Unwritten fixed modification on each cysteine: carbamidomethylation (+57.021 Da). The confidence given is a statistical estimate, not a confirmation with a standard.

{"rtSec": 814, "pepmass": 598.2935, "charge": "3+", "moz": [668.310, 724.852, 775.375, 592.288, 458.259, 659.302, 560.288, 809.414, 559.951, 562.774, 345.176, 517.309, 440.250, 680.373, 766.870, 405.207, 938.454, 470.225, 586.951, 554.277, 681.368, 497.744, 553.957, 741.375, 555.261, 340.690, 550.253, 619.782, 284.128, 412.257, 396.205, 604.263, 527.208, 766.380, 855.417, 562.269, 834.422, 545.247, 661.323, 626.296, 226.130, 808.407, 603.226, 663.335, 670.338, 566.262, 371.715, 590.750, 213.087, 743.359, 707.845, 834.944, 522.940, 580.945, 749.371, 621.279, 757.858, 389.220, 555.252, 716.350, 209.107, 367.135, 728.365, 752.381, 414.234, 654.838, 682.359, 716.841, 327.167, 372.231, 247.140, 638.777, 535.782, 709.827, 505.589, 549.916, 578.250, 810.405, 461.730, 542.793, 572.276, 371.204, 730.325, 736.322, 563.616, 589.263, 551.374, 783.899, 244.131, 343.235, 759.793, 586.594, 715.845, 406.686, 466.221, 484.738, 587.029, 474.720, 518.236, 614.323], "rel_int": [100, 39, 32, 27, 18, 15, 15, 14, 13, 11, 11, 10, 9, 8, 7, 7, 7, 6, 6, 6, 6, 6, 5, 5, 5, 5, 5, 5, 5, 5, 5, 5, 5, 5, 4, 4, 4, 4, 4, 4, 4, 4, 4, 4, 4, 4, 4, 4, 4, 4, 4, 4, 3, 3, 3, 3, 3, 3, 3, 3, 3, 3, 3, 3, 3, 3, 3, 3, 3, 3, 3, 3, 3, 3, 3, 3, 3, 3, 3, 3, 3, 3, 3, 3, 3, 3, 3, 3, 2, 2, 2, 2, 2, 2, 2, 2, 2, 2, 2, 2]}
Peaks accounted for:
  389.220 y3
  517.309 y4
  680.373 y5
  340.690 y5++
  809.414 y6
  405.207 y6++
  938.454 y7
  562.269 y9++
  619.782 y10++
  668.310 y11++
  724.852 y12++
  775.375 y13++
  559.951 y14+++
  244.131 b2
  345.176 b3
  458.259 b4
  670.338 b6
  741.375 b7
  855.417 b8
  638.777 b11++
  766.870 b13++
  371.204 y3-H2O
  663.335 y5-NH3
  396.205 y6-H2O++
  518.236 y8-NH3++
  659.302 y11-H2O++
  715.845 y12-H2O++
  716.350 y12-NH3++
  766.380 y13-H2O++
  327.167 b3-H2O
  440.250 b4-H2O
  757.858 b13-H2O++
  592.288 p-H2O+++
  213.087 int(PD)
  343.235 int(KTL)
  527.208 int(PDANE)
  550.253 int(EEYK)
  560.288 y14+++ M+1
Ranking: {"DKTLPDANEEYKQNK": 0.99}
Modifications: none
Elemental formula: C76H121N21O29
Calculated mass: 1791.8639 Da
Precursor mass error: -2.9 ppm
Share of listed intensity explained: 65%
Bond coverage: 13 of 14
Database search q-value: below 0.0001
Neutral mass: 1791.859 Da
Order taken from the database: N14-K15

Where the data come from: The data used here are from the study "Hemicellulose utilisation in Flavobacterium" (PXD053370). The sample material stems from Flavobacterium sp. F52. Recorded for this sample: strain: DSM2064 (UW101); material: whole cells; medium: minimal A medium with xyloglucan. Proteins were subjected to digestion with trypsin. Recorded on Orbitrap Fusion.